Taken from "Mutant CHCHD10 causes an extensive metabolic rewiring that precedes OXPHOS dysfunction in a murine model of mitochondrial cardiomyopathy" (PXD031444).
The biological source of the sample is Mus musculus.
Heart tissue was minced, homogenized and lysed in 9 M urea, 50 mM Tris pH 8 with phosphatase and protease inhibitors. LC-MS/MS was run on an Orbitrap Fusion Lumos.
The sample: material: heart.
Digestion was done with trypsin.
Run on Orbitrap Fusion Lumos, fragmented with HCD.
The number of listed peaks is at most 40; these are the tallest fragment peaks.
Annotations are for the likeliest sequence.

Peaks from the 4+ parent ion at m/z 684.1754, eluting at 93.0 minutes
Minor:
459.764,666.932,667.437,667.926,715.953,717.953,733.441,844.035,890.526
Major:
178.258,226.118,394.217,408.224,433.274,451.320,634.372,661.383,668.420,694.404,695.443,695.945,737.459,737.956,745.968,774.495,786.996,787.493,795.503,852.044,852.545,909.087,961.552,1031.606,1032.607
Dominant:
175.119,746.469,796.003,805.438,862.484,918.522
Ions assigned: 175.119 = y1, 433.274 = b1, 661.383 = b3, 666.932 = y11^2, 667.437 = y11^2 M+1, 695.443 = y12^2, 737.459 = y13-NH3^2, 737.956 = y13-NH3^2 M+1, 745.968 = y13^2, 746.469 = y13^2 M+1, 786.996 = y14-NH3^2, 787.493 = y14-NH3^2 M+1, 795.503 = y14^2, 805.438 = b5, 852.044 = y15^2, 852.545 = y15^2 M+1, 890.526 = a6, 918.522 = b6, 1031.606 = b7, 1032.607 = b7 M+1
Best hit: (+304.21)-QLDSGLLLVTGPLVINRVPLRR (confidence 90%)
Chemical formula: C117[13C]7H218N34[15N]2O32
Calculated mass: 2732.6713 Da
Precursor mass error: +0.4 ppm
Backbone bonds with an ion: 10 of 21
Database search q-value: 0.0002
Protein match: Large ribosomal subunit protein eL6 (Rpl6, P47911)
Protein positions: 175-196
Measured neutral mass: 2732.672 Da
Residues whose order the peaks leave open: L2-D3, S4-G5, P12-R21